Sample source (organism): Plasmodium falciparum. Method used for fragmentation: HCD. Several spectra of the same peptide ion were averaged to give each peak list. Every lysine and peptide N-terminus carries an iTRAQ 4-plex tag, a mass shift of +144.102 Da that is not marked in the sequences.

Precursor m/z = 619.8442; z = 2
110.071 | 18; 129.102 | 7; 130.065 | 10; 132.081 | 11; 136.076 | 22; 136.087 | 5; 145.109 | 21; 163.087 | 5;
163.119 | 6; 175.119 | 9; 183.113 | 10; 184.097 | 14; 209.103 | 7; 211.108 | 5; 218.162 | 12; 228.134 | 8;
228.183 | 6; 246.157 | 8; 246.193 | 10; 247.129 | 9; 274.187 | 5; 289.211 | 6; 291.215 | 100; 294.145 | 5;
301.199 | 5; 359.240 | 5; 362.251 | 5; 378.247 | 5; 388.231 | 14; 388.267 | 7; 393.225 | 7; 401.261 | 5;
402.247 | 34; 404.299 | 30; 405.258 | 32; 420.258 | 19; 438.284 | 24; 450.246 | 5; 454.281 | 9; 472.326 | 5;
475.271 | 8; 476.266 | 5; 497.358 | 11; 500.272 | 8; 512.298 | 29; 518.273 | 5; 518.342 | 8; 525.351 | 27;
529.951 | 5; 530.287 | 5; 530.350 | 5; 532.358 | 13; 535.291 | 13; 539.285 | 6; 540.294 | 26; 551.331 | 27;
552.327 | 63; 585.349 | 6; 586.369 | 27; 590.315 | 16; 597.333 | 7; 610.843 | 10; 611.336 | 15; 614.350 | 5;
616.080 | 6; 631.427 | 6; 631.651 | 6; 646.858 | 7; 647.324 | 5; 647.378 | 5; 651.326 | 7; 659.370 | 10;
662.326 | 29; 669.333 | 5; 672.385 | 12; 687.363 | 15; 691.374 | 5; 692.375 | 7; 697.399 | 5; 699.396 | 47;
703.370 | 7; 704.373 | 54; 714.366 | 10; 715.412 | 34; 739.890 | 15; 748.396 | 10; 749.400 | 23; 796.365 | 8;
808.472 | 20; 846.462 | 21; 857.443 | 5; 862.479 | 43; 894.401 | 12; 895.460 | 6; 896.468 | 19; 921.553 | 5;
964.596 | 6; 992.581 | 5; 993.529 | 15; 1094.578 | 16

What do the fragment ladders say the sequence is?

A precursor at m/z 619.8442 with charge 2+ means a neutral mass of 1237.674 Da.

y-ion series, C-terminus onward, starting at 19.018 (water plus a proton):
y1 291.215: +272.197 = K(+144.10)
y2 405.258: +114.043 = N
y3 552.327: +147.069 = F
y4 699.396: +147.069 = F
y5 846.462: +147.066 = F
y6 993.529: +147.067 = F
Subtracting the last y ion from MH+: 245.15 = T with the terminal +144.10

The b ions, taken from the N-terminus, build up from a proton (1.007):
b1 246.157: +245.150 = T with the terminal +144.10
b2 393.225: +147.068 = F
b3 540.294: +147.069 = F
b4 687.363: +147.069 = F
What is left from the last b ion to MH+ less water: 533.31 = an unassigned stretch

Assigned peptide TFFFFNK, theoretical mass 1237.674 Da.

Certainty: 0.99
Matched peaks:
* 145.109 = intact tag
* 218.162 = a1
* 246.157 = b1
* 274.187 = y1-NH3
* 291.215 = y1
* 388.231 = y2-NH3
* 393.225 = b2
* 405.258 = y2
* 512.298 = a3
* 540.294 = b3
* 552.327 = y3
* 610.843 = precursor-H2O^2
* 611.336 = precursor-NH3^2
* 659.370 = a4
* 687.363 = b4
* 699.396 = y4
* 846.462 = y5
* 993.529 = y6